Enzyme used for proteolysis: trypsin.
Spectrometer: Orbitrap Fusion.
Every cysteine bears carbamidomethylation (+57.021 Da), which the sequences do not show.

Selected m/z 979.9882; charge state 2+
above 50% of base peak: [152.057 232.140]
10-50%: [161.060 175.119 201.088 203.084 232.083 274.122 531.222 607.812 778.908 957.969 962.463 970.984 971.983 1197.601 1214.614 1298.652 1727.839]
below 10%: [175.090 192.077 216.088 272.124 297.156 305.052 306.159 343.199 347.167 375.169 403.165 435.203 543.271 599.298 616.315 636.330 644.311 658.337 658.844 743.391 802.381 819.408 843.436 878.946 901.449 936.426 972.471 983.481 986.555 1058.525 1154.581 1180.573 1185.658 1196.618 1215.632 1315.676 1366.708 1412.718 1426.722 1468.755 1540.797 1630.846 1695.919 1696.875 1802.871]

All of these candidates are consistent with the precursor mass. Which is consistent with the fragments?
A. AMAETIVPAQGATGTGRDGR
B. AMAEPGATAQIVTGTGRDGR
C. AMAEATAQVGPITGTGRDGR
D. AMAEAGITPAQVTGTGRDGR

D

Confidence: high
Annotation: 232.14 (y2); 1727.84 (b18); 1197.60 (y12-17); 778.91 (y16^2); 175.12 (y1); 1214.61 (y12); 1298.65 (b14); 607.81 (y12^2); 203.08 (b2); 970.98 (precursor-18^2); 531.22 (b6); 274.12 (b3); 201.09 (int. AE); 403.17 (b4); 175.09 (a2); 272.12 (int. AEA); 743.39 (y15^2); 1468.76 (y15-17); 297.16 (int. PAQ); 658.84 (y13^2+i); 658.34 (y13^2); 644.31 (b7); 878.95 (y18^2); 802.38 (y8-17); 347.17 (y3); 901.45 (y9-17); 1315.68 (y13); 819.41 (y8); 1196.62 (y12-18); 843.44 (y17^2); 543.27 (y5-17); 343.20 (int. AGIT); 616.32 (a7); 375.17 (a4); 599.30 (y12-17^2)